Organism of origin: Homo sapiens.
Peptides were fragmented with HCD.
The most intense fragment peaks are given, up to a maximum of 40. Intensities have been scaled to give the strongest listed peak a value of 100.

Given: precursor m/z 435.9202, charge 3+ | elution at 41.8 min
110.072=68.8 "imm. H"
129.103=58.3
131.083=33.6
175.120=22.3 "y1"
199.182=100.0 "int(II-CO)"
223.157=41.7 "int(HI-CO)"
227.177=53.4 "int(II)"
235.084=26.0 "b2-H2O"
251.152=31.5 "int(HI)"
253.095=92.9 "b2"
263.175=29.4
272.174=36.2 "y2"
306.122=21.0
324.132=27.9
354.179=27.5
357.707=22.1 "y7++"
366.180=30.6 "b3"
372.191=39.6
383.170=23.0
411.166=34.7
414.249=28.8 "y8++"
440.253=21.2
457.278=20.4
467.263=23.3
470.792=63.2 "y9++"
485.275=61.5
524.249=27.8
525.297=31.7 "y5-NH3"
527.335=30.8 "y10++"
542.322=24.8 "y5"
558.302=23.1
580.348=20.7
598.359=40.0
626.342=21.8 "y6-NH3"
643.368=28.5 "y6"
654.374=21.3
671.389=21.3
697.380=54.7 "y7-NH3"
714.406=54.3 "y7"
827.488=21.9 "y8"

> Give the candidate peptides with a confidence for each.
DHIIIATGGRPR
Confidence: confident

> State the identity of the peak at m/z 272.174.
It is y2 at m/z 272.174: the last 2 residues (PR), charge 1+.

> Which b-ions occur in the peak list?
b2 and b3.

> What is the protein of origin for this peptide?
Thioredoxin reductase 2, mitochondrial (TXNRD2, Q9NNW7), residues 182 to 193.